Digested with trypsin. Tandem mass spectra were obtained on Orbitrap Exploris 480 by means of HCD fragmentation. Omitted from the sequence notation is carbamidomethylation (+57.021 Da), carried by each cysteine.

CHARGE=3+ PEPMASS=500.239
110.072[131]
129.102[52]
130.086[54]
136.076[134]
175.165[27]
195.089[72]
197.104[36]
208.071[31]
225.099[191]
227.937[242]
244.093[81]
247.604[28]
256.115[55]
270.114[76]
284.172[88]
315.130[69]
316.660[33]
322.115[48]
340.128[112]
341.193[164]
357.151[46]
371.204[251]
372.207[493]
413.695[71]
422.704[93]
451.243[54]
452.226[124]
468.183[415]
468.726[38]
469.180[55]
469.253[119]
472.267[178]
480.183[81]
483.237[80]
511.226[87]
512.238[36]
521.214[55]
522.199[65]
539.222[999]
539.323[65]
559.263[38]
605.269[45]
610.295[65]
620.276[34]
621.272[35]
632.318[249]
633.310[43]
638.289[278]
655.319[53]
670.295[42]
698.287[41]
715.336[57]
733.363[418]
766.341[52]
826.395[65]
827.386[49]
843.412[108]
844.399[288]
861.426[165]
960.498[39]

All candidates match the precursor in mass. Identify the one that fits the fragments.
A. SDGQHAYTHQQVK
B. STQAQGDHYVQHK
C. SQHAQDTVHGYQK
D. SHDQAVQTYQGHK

The answer is D, SHDQAVQTYQGHK.

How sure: 99%
Identified fragments: y2+ = 284.172, y3+ = 341.193, y4+ = 469.253, y5+ = 632.318, y5++ = 316.660, y6+ = 733.363, y7+ = 861.426, y8+ = 960.498, b2+ = 225.099, b3+ = 340.128, b4+ = 468.183, b5+ = 539.222, b5++ = 270.114, b6+ = 638.289, b7+ = 766.341, y1-H2O+ = 129.102, y1-NH3+ = 130.086, y4-H2O+ = 451.243, y4-NH3+ = 452.226, y7-H2O+ = 843.412, y7-NH3+ = 844.399, y7-NH3++ = 422.704, b3-H2O+ = 322.115, b5-H2O+ = 521.214, b5-NH3+ = 522.199, b6-H2O+ = 620.276, b6-NH3+ = 621.272, a2+ = 197.104, a5+ = 511.226, a6+ = 610.295, internal-GH = 195.089, internal-DQ = 244.093, internal-DQA = 315.130, imm. H = 110.072, imm. Y = 136.076